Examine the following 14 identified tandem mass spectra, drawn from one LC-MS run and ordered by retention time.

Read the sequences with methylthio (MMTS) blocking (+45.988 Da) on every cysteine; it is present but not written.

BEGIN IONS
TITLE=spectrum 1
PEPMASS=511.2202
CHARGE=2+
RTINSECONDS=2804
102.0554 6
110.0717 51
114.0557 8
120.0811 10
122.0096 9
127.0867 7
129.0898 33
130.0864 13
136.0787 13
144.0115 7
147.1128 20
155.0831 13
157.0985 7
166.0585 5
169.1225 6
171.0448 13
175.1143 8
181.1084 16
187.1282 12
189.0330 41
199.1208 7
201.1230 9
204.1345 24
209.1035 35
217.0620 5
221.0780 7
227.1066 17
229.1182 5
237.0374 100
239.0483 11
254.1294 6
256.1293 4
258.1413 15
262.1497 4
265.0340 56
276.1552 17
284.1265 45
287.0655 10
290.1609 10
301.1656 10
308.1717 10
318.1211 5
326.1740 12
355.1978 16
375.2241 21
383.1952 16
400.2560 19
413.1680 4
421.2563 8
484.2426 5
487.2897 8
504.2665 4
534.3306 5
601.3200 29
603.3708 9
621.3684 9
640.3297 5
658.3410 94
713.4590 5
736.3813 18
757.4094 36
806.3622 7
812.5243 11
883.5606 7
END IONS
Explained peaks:
- 147.11: y1
- 276.16: y2
- 375.22: y3
- 504.27: y4
- 601.32: y5
- 301.17: y5^2
- 658.34: y6
- 757.41: y7
- 265.03: b2
- 130.09: y1-NH3
- 640.33: y6-H2O
- 237.04: a2
- 284.13: internal-GPE
- 326.17: internal-PEV
- 383.20: internal-VGPE
- 102.06: E immonium
Peptide matches: {"DCVGPEVEK": "very strong, 99%"}
Modifications: only the fixed ones
Backbone bonds with an ion: 7 of 8
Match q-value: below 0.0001
Neutral mass: 1020.426 Da
Apparently also in the isolation window: HAVLLSPVGK, 2+, precursor 510.81. Ions: y2 204.13, b2 209.10, b3 308.17, y4 400.26, b4 421.26, y5 487.29, b6 621.37, y7 713.46, y8 812.52, y9 883.56

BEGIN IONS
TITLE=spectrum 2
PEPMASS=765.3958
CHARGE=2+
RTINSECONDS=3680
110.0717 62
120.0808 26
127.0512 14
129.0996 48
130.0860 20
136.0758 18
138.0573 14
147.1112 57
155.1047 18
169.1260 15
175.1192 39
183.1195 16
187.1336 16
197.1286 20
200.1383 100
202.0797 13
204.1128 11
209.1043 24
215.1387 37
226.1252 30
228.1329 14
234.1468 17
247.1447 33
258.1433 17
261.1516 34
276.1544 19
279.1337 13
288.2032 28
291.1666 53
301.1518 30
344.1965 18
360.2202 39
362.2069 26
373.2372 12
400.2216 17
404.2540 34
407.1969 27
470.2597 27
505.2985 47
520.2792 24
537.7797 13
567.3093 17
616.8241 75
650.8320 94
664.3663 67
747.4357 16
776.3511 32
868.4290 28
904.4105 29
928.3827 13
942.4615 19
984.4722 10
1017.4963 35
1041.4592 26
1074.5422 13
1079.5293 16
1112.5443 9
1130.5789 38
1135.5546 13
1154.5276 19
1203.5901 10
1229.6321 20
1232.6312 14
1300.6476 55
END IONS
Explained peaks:
- 175.12: y1
- 776.35: y7
- 904.41: y8
- 1017.50: y9
- 1130.58: y10
- 1229.63: y11
- 202.08: b2
- 301.15: b3
- 400.22: b4
Peptide matches: {"NSVVLLQGGEETQR": "strong, 90%"}
Modifications: none
Backbone bonds with an ion: 7 of 13
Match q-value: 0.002
Neutral mass: 1528.777 Da

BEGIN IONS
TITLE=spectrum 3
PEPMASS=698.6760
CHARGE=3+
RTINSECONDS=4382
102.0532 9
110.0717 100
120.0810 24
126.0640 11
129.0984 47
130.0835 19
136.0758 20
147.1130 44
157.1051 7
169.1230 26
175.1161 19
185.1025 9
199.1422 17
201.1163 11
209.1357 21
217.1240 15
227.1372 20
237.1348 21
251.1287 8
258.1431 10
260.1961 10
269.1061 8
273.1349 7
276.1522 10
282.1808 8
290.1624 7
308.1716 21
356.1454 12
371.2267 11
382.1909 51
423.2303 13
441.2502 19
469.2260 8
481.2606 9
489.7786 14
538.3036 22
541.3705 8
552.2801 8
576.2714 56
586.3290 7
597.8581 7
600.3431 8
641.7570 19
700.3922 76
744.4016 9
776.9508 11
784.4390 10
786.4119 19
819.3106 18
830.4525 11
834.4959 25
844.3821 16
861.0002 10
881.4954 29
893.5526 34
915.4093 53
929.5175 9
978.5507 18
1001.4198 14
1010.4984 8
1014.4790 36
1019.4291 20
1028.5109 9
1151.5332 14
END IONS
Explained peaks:
- 147.11: y1
- 784.44: y7
- 881.50: y8
- 441.25: y8^2
- 978.55: y9
- 489.78: y9^2
- 538.30: y10^2
- 819.31: b7
- 1019.43: b9
- 481.26: y9-NH3^2
- 1001.42: b9-H2O
Peptide matches: {"SDSREDEISPPPPMNPVVK": "strong, 90%"}
Modifications: none
Backbone bonds with an ion: 6 of 18
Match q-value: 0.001
Species: Gallus gallus
Neutral mass: 2093.006 Da
Apparently also in the isolation window: LMHVAYEEFEK, 2+, precursor 698.33. Ions: b3 382.19, y7 915.41, y8 1014.48, y9 1151.53

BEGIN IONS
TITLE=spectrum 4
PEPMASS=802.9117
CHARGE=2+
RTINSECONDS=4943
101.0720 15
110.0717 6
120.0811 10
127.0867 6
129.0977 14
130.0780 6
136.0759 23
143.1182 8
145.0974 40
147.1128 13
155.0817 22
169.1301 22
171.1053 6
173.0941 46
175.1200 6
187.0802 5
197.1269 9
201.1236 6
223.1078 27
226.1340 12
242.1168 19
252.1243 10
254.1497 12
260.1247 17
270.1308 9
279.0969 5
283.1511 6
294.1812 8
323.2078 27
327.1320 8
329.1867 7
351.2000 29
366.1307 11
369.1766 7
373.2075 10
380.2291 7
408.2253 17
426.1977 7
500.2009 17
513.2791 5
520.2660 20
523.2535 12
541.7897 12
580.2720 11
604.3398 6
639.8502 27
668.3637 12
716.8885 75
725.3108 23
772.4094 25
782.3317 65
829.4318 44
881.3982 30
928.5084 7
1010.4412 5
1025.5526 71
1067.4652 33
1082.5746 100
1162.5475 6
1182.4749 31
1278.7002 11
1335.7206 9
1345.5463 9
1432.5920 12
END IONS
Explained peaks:
- 175.12: y1
- 772.41: y8
- 829.43: y9
- 928.51: y10
- 1025.55: y11
- 513.28: y11^2
- 1082.57: y12
- 541.79: y12^2
- 1278.70: y14
- 639.85: y14^2
- 1335.72: y15
- 668.36: y15^2
- 716.89: y16^2
- 327.13: b4
- 523.25: b6
- 580.27: b7
- 242.12: a3
- 254.15: internal-GPV
- 351.20: internal-PGPV
- 408.23: internal-PGPVG
- 120.08: F immonium
Peptide matches: {"GDPGPVGPVGPAGAFGPR": "very strong, 99%"}
Modifications: none
Backbone bonds with an ion: 9 of 17
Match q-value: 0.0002
Species: Gallus gallus
Neutral mass: 1603.809 Da

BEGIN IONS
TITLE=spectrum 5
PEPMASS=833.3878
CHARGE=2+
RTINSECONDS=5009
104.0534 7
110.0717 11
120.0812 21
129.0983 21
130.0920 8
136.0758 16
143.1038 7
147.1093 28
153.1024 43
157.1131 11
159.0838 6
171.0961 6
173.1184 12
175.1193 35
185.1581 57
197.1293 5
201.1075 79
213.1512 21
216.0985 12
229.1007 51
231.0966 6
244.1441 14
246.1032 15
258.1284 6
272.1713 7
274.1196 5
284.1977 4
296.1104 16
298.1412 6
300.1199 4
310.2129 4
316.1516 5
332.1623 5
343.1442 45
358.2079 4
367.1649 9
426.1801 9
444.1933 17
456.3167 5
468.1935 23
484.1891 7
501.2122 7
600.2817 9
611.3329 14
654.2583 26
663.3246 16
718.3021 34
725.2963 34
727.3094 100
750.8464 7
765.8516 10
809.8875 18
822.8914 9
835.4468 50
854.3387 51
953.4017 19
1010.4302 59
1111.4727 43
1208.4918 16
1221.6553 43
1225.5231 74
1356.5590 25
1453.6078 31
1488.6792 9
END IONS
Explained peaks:
- 296.11: y2
- 468.19: y4
- 654.26: y6
- 725.30: y7
- 854.34: y8
- 953.40: y9
- 1010.43: y10
- 1111.47: y11
- 1225.52: y12
- 1356.56: y13
- 1453.61: y14
- 727.31: y14^2
- 310.21: b3
- 1208.49: y12-NH3
- 718.30: y14-H2O^2
- 201.11: internal-PM-CO
- 216.10: internal-NT
- 229.10: internal-PM
- 231.10: internal-ET
- 343.14: internal-PMN
- 444.19: internal-PMNT
- 501.21: internal-PMNTG
- 600.28: internal-PMNTGV
- 104.05: M immonium
Peptide matches: {"VLPMNTGVEAGETACK": "very strong, 99%"}
Modifications: only the fixed ones
Backbone bonds with an ion: 11 of 15
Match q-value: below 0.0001
Species: Gallus gallus
Neutral mass: 1664.761 Da

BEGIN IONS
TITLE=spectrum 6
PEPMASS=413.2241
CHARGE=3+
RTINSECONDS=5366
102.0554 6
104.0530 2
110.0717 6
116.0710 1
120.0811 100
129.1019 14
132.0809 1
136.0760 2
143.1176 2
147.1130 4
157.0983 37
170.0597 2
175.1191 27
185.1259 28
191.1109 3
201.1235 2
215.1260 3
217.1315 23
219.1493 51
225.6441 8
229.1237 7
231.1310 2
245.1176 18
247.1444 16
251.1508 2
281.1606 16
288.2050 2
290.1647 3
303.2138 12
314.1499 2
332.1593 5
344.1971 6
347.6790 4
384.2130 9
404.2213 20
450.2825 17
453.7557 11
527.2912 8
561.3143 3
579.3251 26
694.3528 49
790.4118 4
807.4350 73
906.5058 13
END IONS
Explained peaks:
- 175.12: y1
- 303.21: y2
- 450.28: y3
- 225.64: y3^2
- 579.33: y4
- 290.16: y4^2
- 694.35: y5
- 347.68: y5^2
- 807.44: y6
- 404.22: y6^2
- 906.51: y7
- 453.76: y7^2
- 527.29: y8^2
- 384.21: y9^3
- 332.16: b3
- 217.13: y3-NH3^2
- 561.31: y4-H2O
- 281.16: y4-H2O^2
- 790.41: y6-NH3
- 314.15: b3-H2O
- 157.10: a2
- 219.15: internal-FV-CO
- 247.14: internal-FV
- 344.20: internal-PFV
- 102.06: E immonium
- 120.08: F immonium
Peptide matches: {"SPFVLDEFKR": "very strong, 99%"}
Modifications: none
Backbone bonds with an ion: 9 of 9
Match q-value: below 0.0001
Neutral mass: 1236.650 Da

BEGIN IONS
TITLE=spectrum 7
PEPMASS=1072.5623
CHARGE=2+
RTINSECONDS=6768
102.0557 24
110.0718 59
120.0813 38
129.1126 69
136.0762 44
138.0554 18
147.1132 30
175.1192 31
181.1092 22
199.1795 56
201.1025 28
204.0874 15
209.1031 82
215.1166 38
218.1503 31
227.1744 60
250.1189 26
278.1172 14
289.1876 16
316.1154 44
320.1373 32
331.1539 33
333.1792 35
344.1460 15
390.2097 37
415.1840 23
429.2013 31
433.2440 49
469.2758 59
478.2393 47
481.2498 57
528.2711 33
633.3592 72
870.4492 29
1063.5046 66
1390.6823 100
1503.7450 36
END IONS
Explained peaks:
- 147.11: y1
- 218.15: y2
- 433.24: y4
- 633.36: y6
- 1390.68: y13
- 1503.75: y14
- 227.17: b2
- 199.18: a2
- 316.12: internal-DEA
- 344.15: internal-VDE
- 415.18: internal-VDEA
- 429.20: internal-DEAI
- 102.06: E immonium
Peptide matches: {"LIVDEAINEDNSVVSLSQAK": "strong, 90%"}
Modifications: none
Backbone bonds with an ion: 7 of 19
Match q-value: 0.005
Neutral mass: 2143.110 Da

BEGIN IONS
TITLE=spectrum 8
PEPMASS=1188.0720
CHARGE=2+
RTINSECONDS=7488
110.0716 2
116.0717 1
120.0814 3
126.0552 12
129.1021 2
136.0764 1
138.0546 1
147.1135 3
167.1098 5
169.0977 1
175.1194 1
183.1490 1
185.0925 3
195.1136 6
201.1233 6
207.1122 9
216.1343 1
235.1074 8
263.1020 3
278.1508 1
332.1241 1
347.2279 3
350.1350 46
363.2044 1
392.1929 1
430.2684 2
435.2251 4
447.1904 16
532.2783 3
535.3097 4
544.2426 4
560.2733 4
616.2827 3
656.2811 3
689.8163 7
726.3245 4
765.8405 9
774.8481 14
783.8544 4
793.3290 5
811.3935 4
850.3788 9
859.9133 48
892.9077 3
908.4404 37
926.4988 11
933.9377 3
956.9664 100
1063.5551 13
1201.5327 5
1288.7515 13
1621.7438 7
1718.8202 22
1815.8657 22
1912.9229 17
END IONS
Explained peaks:
- 147.11: y1
- 347.23: y3
- 535.31: y5
- 926.50: y8
- 1063.56: y9
- 811.39: y14^2
- 1718.82: y15
- 859.91: y15^2
- 1815.87: y16
- 908.44: y16^2
- 1912.92: y17
- 956.97: y17^2
- 235.11: b2
- 350.14: b3
- 560.27: b5
- 129.10: y1-H2O
- 216.13: y2-H2O
- 430.27: y4-H2O
- 332.12: b3-H2O
- 207.11: a2
- 532.28: a5
- 195.11: internal-PP
- 201.12: internal-IS
- 263.10: internal-FD
- 110.07: H immonium
- 120.08: F immonium
Peptide matches: {"SFDIPPPPMQSDHPFFSTISK": "very strong, 99%"}
Modifications: none
Backbone bonds with an ion: 11 of 20
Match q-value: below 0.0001
Species: Gallus gallus
Neutral mass: 2374.129 Da

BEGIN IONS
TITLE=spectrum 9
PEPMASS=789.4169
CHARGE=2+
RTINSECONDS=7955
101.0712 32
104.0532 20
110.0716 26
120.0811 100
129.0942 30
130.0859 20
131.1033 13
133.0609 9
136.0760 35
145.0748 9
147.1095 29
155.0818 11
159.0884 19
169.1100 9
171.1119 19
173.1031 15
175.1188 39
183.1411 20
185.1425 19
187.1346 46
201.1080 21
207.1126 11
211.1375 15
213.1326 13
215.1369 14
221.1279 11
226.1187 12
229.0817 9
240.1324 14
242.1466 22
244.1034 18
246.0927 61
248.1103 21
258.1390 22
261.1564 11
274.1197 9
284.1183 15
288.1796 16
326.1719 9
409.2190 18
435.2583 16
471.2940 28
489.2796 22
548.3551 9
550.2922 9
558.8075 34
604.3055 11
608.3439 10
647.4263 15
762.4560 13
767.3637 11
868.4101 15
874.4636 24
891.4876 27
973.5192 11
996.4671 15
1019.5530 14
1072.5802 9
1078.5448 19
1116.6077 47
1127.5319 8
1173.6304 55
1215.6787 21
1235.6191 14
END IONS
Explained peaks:
- 175.12: y1
- 548.36: y4
- 647.43: y5
- 762.46: y6
- 891.49: y7
- 1019.55: y8
- 1116.61: y9
- 558.81: y9^2
- 1173.63: y10
- 171.11: b2
- 874.46: y7-NH3
- 550.29: y9-NH3^2
- 240.13: b3-H2O
- 101.07: Q immonium
- 120.08: F immonium
Peptide matches: {"IGSFGPQEDVLFLR": "very strong, 99%"}
Modifications: none
Backbone bonds with an ion: 9 of 13
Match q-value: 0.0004
Neutral mass: 1576.819 Da

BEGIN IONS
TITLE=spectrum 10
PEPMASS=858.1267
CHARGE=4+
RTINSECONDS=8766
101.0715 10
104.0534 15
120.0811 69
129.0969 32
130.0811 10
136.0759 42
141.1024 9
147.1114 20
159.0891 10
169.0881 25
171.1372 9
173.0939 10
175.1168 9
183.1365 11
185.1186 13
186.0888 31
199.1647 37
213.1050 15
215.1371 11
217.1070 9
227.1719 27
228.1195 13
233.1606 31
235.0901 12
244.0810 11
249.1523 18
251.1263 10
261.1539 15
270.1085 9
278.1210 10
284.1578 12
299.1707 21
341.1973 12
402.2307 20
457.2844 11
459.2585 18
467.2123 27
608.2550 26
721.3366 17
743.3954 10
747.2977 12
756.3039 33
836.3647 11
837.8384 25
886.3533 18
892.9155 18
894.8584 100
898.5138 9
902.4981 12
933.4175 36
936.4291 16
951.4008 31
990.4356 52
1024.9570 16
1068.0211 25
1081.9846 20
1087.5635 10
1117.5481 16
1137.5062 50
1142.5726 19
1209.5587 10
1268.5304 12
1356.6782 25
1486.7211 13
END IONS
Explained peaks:
- 147.11: y1
- 402.23: y4
- 459.26: y5
- 608.26: y6
- 721.34: y7
- 836.36: y8
- 933.42: y9
- 467.21: y9^2
- 990.44: y10
- 1137.51: y11
- 1268.53: y12
- 743.40: b7
- 233.16: a2
- 270.11: internal-GPD
- 101.07: Q immonium
- 104.05: M immonium
- 120.08: F immonium
- 136.08: Y immonium
Peptide matches: {"LFPASLNQEDMHGDSEYNIMFGPDICGPGTK": "strong, 90%"}
Modifications: only the fixed ones
Backbone bonds with an ion: 11 of 30
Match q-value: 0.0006
Neutral mass: 3428.478 Da

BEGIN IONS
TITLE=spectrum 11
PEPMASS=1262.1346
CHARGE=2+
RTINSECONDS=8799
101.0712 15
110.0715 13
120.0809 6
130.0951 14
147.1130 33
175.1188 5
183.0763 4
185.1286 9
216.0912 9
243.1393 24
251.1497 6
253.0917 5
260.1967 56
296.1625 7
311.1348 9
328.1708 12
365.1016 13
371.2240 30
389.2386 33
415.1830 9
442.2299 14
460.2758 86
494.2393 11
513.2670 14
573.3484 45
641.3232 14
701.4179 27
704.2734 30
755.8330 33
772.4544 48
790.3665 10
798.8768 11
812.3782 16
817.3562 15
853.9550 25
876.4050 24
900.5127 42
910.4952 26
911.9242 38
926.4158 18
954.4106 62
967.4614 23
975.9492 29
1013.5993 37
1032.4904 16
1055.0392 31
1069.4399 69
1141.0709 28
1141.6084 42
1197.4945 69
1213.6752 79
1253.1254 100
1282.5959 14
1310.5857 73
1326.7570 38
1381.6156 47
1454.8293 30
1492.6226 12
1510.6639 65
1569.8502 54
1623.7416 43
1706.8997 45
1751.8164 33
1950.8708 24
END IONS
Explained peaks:
- 147.11: y1
- 260.20: y2
- 389.24: y3
- 460.28: y4
- 701.42: y6
- 772.45: y7
- 900.51: y8
- 1013.60: y9
- 1213.68: y11
- 1326.76: y12
- 1454.83: y13
- 1569.85: y14
- 1706.90: y15
- 853.96: y15^2
- 910.50: y16^2
- 1055.04: y19^2
- 1141.07: y21^2
- 415.18: b4
- 704.27: b7
- 817.36: b8
- 954.41: b9
- 1069.44: b10
- 1197.49: b11
- 1310.59: b12
- 1381.62: b13
- 1510.66: b14
- 755.83: b14^2
- 1623.74: b15
- 812.38: b15^2
- 1751.82: b16
- 876.41: b16^2
- 911.92: b17^2
- 975.95: b18^2
- 1032.49: b19^2
- 371.22: y3-H2O
- 926.42: a9
- 1282.60: a12
- 1253.13: precursor-H2O^2
- 185.13: internal-IA
- 251.15: internal-LH
- 253.09: internal-HD
- 442.23: internal-QIAE
- 101.07: Q immonium
- 110.07: H immonium
Peptide matches: {"LEGDSSDLHDQIAELQAQIAELK": "very strong, 99%"}
Modifications: none
Backbone bonds with an ion: 18 of 22
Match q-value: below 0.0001
Species: Gallus gallus
Neutral mass: 2522.255 Da

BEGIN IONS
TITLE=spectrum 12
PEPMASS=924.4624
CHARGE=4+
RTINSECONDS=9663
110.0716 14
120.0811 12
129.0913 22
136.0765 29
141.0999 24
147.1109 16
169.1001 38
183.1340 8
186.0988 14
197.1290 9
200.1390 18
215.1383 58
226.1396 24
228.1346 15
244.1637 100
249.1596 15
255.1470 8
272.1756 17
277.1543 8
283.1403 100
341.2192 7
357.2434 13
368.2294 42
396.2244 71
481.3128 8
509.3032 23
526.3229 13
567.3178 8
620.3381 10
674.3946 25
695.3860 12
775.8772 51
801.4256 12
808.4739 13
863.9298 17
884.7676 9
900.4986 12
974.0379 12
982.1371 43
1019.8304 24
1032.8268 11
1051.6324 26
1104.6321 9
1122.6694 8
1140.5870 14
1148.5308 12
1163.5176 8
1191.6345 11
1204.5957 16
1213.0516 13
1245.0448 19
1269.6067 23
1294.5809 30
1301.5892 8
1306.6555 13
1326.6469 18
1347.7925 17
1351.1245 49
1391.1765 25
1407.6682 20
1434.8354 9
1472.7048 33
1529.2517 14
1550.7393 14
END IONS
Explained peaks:
- 147.11: y1
- 244.16: y2
- 357.24: y3
- 1051.63: y9
- 526.32: y9^2
- 1122.67: y10
- 1347.79: y12
- 674.39: y12^2
- 1434.84: y13
- 900.50: y16^2
- 974.04: y17^2
- 1140.59: y20^2
- 1204.60: y21^2
- 1326.65: y23^2
- 884.77: y23^3
- 1391.18: y24^2
- 1472.70: y25^2
- 982.14: y25^3
- 1529.25: y26^2
- 1019.83: y26^3
- 863.93: y30^4
- 620.34: b6-H2O
- 1269.61: b11-H2O
- 215.14: a2
- 200.14: internal-NI-CO
- 228.13: internal-NI
- 249.16: internal-IY-CO
- 277.15: internal-IY
- 283.14: internal-PAN
- 341.22: internal-NII
- 396.22: internal-IPAN
- 695.39: internal-PTHFLV
- 110.07: H immonium
- 120.08: F immonium
- 136.08: Y immonium
Peptide matches: {"EIPANIIYEDEQCLAFHDISPQAPTHFLVIPK": "strong, 90%"}
Modifications: only the fixed ones
Backbone bonds with an ion: 16 of 31
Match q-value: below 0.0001
Species: Gallus gallus
Neutral mass: 3693.820 Da

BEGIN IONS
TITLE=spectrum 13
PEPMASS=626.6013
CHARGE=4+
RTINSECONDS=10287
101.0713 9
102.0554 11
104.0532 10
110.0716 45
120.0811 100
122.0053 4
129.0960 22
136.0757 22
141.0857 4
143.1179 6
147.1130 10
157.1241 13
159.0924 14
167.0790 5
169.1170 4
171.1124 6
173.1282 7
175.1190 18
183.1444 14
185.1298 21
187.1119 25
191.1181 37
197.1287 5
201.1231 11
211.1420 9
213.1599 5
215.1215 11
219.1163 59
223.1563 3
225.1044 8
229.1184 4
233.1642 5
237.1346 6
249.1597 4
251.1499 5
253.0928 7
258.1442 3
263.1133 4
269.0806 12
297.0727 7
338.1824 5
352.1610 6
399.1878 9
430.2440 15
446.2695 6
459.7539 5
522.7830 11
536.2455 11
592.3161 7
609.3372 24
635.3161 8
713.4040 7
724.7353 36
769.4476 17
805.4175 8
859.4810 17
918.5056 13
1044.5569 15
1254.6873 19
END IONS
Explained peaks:
- 175.12: y1
- 446.27: y4
- 609.34: y5
- 859.48: y7
- 430.24: y7^2
- 1044.56: y9
- 522.78: y9^2
- 1254.69: y11
- 769.45: y14^2
- 724.74: y20^3
- 219.12: b2
- 592.32: y5-NH3
- 191.12: a2
- 143.12: internal-LG-CO
- 171.11: internal-LG
- 173.13: internal-LS-CO
- 185.13: internal-AL
- 201.12: internal-LS
- 211.14: internal-LP
- 213.16: internal-VL
- 223.16: internal-HI-CO
- 237.13: internal-HV
- 251.15: internal-HI
- 253.09: internal-DH
- 352.16: internal-VDH
- 399.19: internal-PSVD
- 536.25: internal-PSVDH
- 635.32: internal-PSVDHV
- 101.07: Q immonium
- 110.07: H immonium
- 120.08: F immonium
- 136.08: Y immonium
Peptide matches: {"FALPSVDHVLGLPIGQHIYLSAR": "strong, 90%"}
Modifications: none
Backbone bonds with an ion: 9 of 22
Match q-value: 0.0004
Species: Gallus gallus
Neutral mass: 2502.376 Da

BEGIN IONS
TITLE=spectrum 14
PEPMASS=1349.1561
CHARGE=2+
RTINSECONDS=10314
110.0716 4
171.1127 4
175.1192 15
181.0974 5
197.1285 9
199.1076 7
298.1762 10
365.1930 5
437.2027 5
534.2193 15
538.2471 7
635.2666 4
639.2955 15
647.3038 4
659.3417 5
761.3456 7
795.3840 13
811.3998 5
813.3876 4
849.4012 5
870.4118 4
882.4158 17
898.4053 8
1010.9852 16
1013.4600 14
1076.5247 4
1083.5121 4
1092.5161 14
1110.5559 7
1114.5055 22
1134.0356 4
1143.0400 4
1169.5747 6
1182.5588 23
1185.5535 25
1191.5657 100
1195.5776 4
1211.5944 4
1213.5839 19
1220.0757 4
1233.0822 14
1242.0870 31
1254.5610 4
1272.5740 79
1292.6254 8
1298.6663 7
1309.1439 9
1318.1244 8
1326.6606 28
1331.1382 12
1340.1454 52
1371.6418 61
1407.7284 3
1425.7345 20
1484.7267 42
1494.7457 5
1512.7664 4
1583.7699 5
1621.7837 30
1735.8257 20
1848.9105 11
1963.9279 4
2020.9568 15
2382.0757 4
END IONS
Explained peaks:
- 175.12: y1
- 437.20: y3
- 538.25: y4
- 639.30: y5
- 795.38: y7
- 882.42: y8
- 1013.46: y9
- 1114.51: y10
- 1272.57: y12
- 1371.64: y13
- 1484.73: y14
- 1621.78: y15
- 811.40: y15^2
- 1735.83: y16
- 1848.91: y17
- 1963.93: y18
- 2020.96: y19
- 1010.99: y19^2
- 1092.52: y20^2
- 1143.04: y21^2
- 1191.57: y22^2
- 1242.09: y23^2
- 849.40: b8
- 1076.52: b10
- 1213.58: b11
- 1326.66: b12
- 1425.73: b13
- 1512.77: b14
- 1254.56: y12-H2O
- 1083.51: y20-H2O^2
- 1134.04: y21-H2O^2
- 1182.56: y22-H2O^2
- 1233.08: y23-H2O^2
- 197.13: b2-H2O
- 298.18: b3-H2O
- 659.34: b6-H2O
- 1195.58: b11-H2O
- 1407.73: b13-H2O
- 1494.75: b14-H2O
- 1298.67: a12
- 1340.15: precursor-H2O^2
- 171.11: internal-TP-CO
- 181.10: internal-TP-H2O
- 199.11: internal-TP
- 365.19: internal-LNH
- 534.22: internal-PTYGD
- 647.30: internal-PTYGDL
- 110.07: H immonium
Peptide matches: {"LTTPTYGDLNHLVSATMSGVTTCLR": "very strong, 99%"}
Modifications: only the fixed ones
Backbone bonds with an ion: 21 of 24
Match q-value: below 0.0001
Neutral mass: 2696.298 Da

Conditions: The sample under study is from Gallus gallus. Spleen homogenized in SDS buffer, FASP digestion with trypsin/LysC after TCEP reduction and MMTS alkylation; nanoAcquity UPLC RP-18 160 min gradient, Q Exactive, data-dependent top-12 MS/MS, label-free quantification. The sample: strain: specific-pathogen-free White Leghorn; material: spleen; time: 4 days post-infection. Digested with trypsin. The mass spectrometer used for acquisition was Q Exactive.